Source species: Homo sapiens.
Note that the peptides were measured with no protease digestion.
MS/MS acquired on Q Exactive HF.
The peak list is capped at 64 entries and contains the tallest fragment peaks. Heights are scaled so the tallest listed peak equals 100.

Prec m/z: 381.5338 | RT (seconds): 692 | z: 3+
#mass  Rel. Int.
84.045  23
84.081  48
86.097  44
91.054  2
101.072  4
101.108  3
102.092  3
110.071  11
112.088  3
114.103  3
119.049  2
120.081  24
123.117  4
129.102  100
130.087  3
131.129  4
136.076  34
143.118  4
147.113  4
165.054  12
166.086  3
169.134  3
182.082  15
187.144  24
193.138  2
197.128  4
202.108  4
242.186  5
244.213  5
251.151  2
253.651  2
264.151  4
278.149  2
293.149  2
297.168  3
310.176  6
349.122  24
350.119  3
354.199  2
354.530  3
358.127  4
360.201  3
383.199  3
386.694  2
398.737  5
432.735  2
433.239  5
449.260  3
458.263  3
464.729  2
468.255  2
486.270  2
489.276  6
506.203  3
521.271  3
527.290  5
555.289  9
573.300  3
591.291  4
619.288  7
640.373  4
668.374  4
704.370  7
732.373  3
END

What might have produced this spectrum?
* TLRDSM(+15.99)LKY (99%)

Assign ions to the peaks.
immonium K-NH3 (84.081) | immonium L/I (86.097) | immonium K (101.108) | immonium R-NH3 (112.088) | immonium Y (136.076) | y1 (182.082) | a2 (187.144) | b2-H2O (197.128) | b5-H2O(2+) (278.149) | y2-NH3 (293.149) | y2 (310.176) | precursor-CH4SO(3+) (360.201) | y7-CH4SO(2+) (432.735) | y7(2+) (464.729) | b4-H2O (468.255) | b4 (486.270) | y8-CH4SO(2+) (489.276) | internal RDSM(+15.99) (506.203) | y8(2+) (521.271) | b5-H2O (555.289) | b5 (573.300)

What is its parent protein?
HCLS1-associated protein X-1 (HAX1, O00165), residues 124 to 132.